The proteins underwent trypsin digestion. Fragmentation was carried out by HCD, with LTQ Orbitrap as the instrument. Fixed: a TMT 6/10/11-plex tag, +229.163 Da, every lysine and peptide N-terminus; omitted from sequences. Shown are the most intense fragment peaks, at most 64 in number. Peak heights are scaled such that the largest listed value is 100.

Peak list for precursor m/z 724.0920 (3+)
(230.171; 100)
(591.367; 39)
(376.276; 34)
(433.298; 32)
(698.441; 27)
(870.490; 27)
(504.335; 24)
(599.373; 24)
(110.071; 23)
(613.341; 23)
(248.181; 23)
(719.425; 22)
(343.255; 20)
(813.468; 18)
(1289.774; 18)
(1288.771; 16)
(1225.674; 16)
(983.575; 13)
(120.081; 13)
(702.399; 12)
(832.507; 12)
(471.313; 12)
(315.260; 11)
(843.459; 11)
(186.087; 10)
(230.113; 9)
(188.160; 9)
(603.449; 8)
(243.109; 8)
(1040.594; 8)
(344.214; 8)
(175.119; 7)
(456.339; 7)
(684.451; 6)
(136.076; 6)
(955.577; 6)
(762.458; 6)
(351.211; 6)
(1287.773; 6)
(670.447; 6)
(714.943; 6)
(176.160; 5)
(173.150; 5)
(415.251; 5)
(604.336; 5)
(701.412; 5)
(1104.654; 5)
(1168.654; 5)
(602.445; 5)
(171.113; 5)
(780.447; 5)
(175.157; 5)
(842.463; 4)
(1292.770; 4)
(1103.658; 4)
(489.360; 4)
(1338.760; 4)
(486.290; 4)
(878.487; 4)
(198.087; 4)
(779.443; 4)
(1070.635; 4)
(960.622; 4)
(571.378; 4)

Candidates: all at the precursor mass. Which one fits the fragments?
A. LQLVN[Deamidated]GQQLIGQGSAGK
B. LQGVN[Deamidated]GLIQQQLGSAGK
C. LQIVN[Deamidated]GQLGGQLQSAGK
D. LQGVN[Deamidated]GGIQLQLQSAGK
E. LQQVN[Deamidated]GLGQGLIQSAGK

Candidate E, LQQVN[Deamidated]GLGQGLIQSAGK. Matching the b and y ions to the spectrum gives 7 for A, 6 for B, 10 for C, 9 for D and 17 for E.

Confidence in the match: 0.99
Identified fragments: 171.113 [internal GL], 186.087 [internal GQ], 230.171 [intact tag], 243.109 [internal GQG], 315.260 [a1], 343.255 [b1], 351.211 [y5-H2O++], 376.276 [y1], 433.298 [y2], 471.313 [b2], 504.335 [y3], 571.378 [a3], 591.367 [y4], 599.373 [b3], 670.447 [a4], 698.441 [b4], 701.412 [y5-H2O], 702.399 [y5-NH3], 719.425 [y5], 813.468 [b5], 832.507 [y6], 870.490 [b6], 955.577 [a7], 983.575 [b7], 1040.594 [b8], 1168.654 [b9], 1225.674 [b10], 1338.760 [b11]